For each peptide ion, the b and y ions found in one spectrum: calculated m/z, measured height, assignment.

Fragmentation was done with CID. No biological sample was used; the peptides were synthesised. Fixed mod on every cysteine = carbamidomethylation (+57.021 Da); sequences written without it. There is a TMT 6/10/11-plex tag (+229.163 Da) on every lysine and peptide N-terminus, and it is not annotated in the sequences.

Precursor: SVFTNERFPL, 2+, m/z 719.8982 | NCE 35
    229.155 [1] = y2
    317.202 [16] = b1
    388.208 [8] = y6^2
    416.271 [16] = b2
    532.324 [99] = y4
    561.801 [1] = y9^2
    563.339 [16] = b3
    661.367 [6] = y5
    664.387 [10] = b4
    775.410 [8] = y6
    778.430 [16] = b5
    876.457 [16] = y7
    907.472 [100] = b6
    1023.526 [31] = y8
    1122.594 [19] = y9
    1210.642 [6] = b8

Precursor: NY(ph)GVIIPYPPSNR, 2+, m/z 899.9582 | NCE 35
    344.213 [2] = b1
    376.194 [3] = y3
    473.247 [3] = y4
    570.299 [40] = y5
    587.243 [3] = b2
    644.264 [3] = b3
    733.363 [4] = y6
    743.333 [15] = b4
    830.416 [100] = y7
    856.417 [43] = b5
    943.500 [27] = y8
    969.501 [91] = b6
    1056.584 [10] = y9
    1066.554 [3] = b7
    1155.652 [2] = y10
    1212.674 [5] = y11
    1229.617 [30] = b8
    1455.703 [2] = y12
    1624.797 [1] = b12

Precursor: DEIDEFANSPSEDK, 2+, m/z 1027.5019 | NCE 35
    345.197 [12] = b1
    376.276 [40] = y1
    474.240 [25] = b2
    491.303 [11] = y2
    587.324 [13] = b3
    620.345 [4] = y3
    702.351 [100] = b4
    707.377 [5] = y4
    804.430 [59] = y5
    831.393 [37] = b5
    891.462 [35] = y6
    978.462 [33] = b6
    1005.505 [28] = y7
    1049.499 [25] = b7
    1076.542 [28] = y8
    1163.542 [30] = b8
    1223.611 [31] = y9
    1250.574 [32] = b9
    1347.627 [2] = b10
    1352.653 [51] = y10
    1434.659 [1] = b11
    1467.680 [15] = y11
    1563.701 [6] = b12
    1580.764 [9] = y12
    1678.728 [32] = b13
    1709.807 [5] = y13

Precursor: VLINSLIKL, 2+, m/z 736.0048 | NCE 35
    329.239 [29] = b1
    442.323 [37] = b2
    489.360 [29] = y2
    555.407 [27] = b3
    602.444 [20] = y3
    669.450 [17] = b4
    670.458 [100] = b8^2
    715.528 [10] = y4
    756.482 [11] = b5
    802.560 [17] = y5
    869.566 [17] = b6
    916.603 [44] = y6
    982.650 [20] = b7
    1029.687 [29] = y7
    1142.771 [38] = y8

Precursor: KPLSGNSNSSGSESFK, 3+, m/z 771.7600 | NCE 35
    262.176 [1] = y2^2
    294.218 [6] = b1^2
    342.744 [2] = b2^2
    370.213 [2] = y4^2
    376.276 [43] = y1
    399.286 [9] = b3^2
    413.729 [2] = y5^2
    442.802 [11] = b4^2
    471.313 [7] = b5^2
    485.756 [2] = y7^2
    523.344 [33] = y2
    528.334 [18] = b6^2
    529.272 [10] = y8^2
    571.850 [28] = b7^2
    586.293 [7] = y9^2
    587.428 [59] = b1
    610.376 [78] = y3
    628.872 [66] = b8^2
    629.809 [25] = y10^2
    672.388 [52] = b9^2
    684.481 [7] = b2
    686.831 [6] = y11^2
    715.904 [40] = b10^2
    739.419 [100] = y4
    744.415 [64] = b11^2
    758.857 [17] = y13^2
    787.931 [18] = b12^2
    797.565 [7] = b3
    815.400 [5] = y14^2
    826.451 [36] = y5
    852.452 [57] = b13^2
    863.926 [30] = y15^2
    883.472 [67] = y6
    884.597 [24] = b4
    895.968 [38] = b14^2
    941.618 [9] = b5
    969.502 [22] = b15^2
    970.504 [54] = y7
    1055.661 [15] = b6
    1057.536 [32] = y8
    1142.693 [7] = b7
    1171.579 [11] = y9
    1256.736 [7] = b8
    1258.611 [9] = y10
    1343.768 [2] = b9
    1372.654 [1] = y11
    1429.676 [5] = y12
    1430.800 [2] = b10
    1516.708 [2] = y13
    1574.854 [1] = b12
    1726.844 [8] = y15

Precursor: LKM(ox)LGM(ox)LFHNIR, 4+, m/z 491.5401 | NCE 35
    270.156 [40] = y4^2
    343.690 [20] = y5^2
    402.246 [40] = y3
    424.277 [20] = b3^2
    509.330 [20] = b5^2
    539.305 [100] = y4
    582.848 [100] = b6^2
    639.390 [60] = b7^2
    686.373 [20] = y5
    712.924 [20] = b8^2